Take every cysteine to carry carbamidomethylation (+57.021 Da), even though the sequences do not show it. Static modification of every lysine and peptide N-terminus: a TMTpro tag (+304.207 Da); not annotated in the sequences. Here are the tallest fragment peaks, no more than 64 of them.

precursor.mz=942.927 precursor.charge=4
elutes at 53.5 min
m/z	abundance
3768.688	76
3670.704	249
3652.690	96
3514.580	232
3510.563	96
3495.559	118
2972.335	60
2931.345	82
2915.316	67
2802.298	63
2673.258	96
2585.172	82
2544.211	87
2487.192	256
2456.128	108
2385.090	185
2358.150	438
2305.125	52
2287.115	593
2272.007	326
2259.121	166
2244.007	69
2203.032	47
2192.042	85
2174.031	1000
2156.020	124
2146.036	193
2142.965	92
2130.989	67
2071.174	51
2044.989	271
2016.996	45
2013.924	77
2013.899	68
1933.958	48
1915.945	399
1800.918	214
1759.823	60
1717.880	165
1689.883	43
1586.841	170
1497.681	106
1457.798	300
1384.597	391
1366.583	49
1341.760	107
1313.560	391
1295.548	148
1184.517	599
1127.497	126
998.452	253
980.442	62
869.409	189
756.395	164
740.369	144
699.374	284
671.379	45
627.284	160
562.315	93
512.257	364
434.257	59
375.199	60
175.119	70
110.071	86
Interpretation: EAGHGPGKDEMT(ph)DEELAEGEEEIDHAER
Estimated probability: 90%
Close rivals: none
Modified residues: phosphorylation on T12
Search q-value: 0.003
Taxon: Rattus norvegicus
Precursor neutral mass: 3767.679 Da
Order taken from the database: A2-G3, P6-D9, T12-D13, A26-E27
Matched peaks: [(175.119, "y1"), (375.199, "y3"), (512.257, "y4"), (627.284, "y5"), (740.369, "y6"), (869.409, "y7"), (998.452, "y8"), (1127.497, "y9"), (1184.517, "y10"), (1313.560, "y11"), (1384.597, "y12"), (1497.681, "y13"), (434.257, "b1"), (562.315, "b3"), (699.374, "b4"), (756.395, "b5"), (1457.798, "b9"), (1586.841, "b10"), (1717.880, "b11"), (2013.924, "b13"), (2142.965, "b14"), (2272.007, "b15"), (2385.090, "b16"), (2456.128, "b17"), (2585.172, "b18"), (980.442, "y8-H2O"), (1295.548, "y11-H2O"), (1366.583, "y12-H2O"), (2915.316, "y23-H3PO4"), (2972.335, "y24-H3PO4"), (1800.918, "b12-H3PO4"), (1915.945, "b13-H3PO4"), (2044.989, "b14-H3PO4"), (2174.031, "b15-H3PO4"), (2287.115, "b16-H3PO4"), (2358.150, "b17-H3PO4"), (2487.192, "b18-H3PO4"), (2544.211, "b19-H3PO4"), (2673.258, "b20-H3PO4"), (2802.298, "b21-H3PO4"), (2931.345, "b22-H3PO4"), (671.379, "a4"), (1689.883, "a11"), (2244.007, "a15"), (3768.688, "precursor"), (110.071, "immonium H")]

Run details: Sample source (organism): Rattus norvegicus. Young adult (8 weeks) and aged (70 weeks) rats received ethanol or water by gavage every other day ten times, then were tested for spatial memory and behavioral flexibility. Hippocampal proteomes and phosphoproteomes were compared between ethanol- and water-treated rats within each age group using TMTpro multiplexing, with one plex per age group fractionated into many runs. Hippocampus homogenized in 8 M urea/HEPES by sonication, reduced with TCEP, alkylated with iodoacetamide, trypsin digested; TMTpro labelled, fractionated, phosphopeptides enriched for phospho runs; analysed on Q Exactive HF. The sample: material: hippocampus; time: young adult (8 weeks old at start); tmt mix: ethanol gavage and water gavage rats; fraction: 24. The enzyme used for digestion was trypsin. The instrument was Q Exactive HF.